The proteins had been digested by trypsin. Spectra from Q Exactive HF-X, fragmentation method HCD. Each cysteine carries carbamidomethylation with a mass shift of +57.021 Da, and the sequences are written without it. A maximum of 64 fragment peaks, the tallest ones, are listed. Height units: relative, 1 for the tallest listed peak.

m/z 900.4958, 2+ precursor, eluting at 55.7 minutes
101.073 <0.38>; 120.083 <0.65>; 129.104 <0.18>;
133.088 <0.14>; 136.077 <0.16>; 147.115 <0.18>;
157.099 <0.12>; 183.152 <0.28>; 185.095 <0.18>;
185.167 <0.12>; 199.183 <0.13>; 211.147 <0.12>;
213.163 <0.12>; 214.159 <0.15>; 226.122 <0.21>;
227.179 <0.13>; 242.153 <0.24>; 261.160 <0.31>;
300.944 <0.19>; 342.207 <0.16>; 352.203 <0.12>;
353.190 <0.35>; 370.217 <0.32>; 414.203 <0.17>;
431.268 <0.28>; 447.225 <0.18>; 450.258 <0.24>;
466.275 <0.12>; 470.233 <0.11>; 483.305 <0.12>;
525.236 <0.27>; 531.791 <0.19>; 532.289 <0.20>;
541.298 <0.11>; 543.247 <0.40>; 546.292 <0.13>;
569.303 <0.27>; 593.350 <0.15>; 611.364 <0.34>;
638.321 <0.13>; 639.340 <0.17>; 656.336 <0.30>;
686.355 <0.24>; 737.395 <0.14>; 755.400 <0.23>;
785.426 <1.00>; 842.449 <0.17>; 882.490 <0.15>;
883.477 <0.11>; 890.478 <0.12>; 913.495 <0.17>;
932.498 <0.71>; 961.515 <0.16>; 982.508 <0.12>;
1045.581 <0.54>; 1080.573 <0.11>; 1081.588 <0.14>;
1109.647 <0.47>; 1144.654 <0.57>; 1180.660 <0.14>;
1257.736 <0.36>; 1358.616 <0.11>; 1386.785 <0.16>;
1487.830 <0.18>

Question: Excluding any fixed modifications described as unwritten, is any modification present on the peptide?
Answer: No modifications to list.

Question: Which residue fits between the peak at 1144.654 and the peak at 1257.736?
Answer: The separation is 113.082, consistent with leucine or isoleucine (L/I) at residue mass 113.084.

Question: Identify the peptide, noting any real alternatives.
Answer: SPQTEIVLFPAAVQGDK
Confidence in the match: near certain, 99%

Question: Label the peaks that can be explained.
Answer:
101.073 → Q immonium
120.083 → F immonium
129.104 → y1-H2O
147.115 → y1
157.099 → a2
185.095 → b2
185.167 → int. IV-CO
213.163 → int. IV
226.122 → int. PQ
242.153 → int. AAV
342.207 → int. EIV
370.217 → int. AAVQ
414.203 → b4
447.225 → y4
525.236 → b5-H2O
543.247 → b5
546.292 → y5
569.303 → int. PQTEI
638.321 → b6-H2O
656.336 → b6
737.395 → b7-H2O
755.400 → b7
785.426 → y8
932.498 → y9
1045.581 → y10
1144.654 → y11
1257.736 → y12
1386.785 → y13
1487.830 → y14

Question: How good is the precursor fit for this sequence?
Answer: The computed m/z is 900.4805; the error is therefore +17.0 ppm.

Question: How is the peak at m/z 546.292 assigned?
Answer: Peak m/z 546.292 -> y5: the last 5 residues (VQGDK), charge 1+.

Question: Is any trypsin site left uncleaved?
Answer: The peptide contains none.